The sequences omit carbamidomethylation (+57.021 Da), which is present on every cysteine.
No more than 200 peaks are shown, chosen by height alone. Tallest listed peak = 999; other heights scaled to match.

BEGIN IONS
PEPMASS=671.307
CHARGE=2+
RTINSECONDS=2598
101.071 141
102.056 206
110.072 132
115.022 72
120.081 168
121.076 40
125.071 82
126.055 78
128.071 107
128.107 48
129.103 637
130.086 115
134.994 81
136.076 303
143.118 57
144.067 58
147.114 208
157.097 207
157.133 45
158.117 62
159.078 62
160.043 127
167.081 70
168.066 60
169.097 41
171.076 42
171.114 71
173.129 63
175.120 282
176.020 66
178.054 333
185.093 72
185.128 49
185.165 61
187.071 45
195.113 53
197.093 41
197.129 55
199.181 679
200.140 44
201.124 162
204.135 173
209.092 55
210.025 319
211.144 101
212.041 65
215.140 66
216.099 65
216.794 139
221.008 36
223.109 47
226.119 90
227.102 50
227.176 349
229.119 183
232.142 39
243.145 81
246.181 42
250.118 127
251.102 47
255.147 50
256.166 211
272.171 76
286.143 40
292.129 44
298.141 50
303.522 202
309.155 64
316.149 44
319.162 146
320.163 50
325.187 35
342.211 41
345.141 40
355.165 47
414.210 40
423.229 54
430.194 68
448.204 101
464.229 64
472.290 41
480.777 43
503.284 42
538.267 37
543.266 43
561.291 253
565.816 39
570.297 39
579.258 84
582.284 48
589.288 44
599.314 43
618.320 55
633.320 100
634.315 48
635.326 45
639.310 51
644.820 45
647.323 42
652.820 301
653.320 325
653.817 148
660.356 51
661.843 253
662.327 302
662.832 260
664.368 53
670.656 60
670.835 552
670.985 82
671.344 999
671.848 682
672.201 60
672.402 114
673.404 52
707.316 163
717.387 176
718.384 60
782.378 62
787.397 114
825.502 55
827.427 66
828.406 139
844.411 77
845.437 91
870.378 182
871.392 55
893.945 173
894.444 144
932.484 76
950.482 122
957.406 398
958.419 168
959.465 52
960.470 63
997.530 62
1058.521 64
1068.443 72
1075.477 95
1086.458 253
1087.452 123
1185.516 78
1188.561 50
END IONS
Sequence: GVVESYQDAW[Dioxidation]R
Est. probability: 90%
Lower-ranked matches: none in contention
Modified residues: dioxidation on W10
Monoisotopic mass: 1340.5997 Da
Share of listed intensity explained: 19%
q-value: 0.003
Protein: 6-phosphogluconate dehydrogenase, decarboxylating (DFP98_10396, A0A3D9KKY4)
Measured neutral mass: 1340.599 Da
Residues whose order the peaks leave open: G1-V2, A9-W10
Fragment annotation:
mz,ion
101.071,imm Q
102.056,imm E
129.103,a2
136.076,imm Y
157.097,b2
175.120,y1
256.166,b3
298.141,internal VES-H2O
316.149,internal VES
464.229,y3
579.258,y4
707.316,y5
870.378,y6
957.406,y7
1068.443,y8-H2O
1086.458,y8
1185.516,y9

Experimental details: Source organism: Cohnella sp. Recorded for this sample: strain: 56 VKM B-36720; genome: JAZDQE000000000; material: culture supernatant (secretome); extract: in-gel tryptic digest. The protease used was trypsin. Fragmentation was carried out by HCD, with Q Exactive HF as the instrument.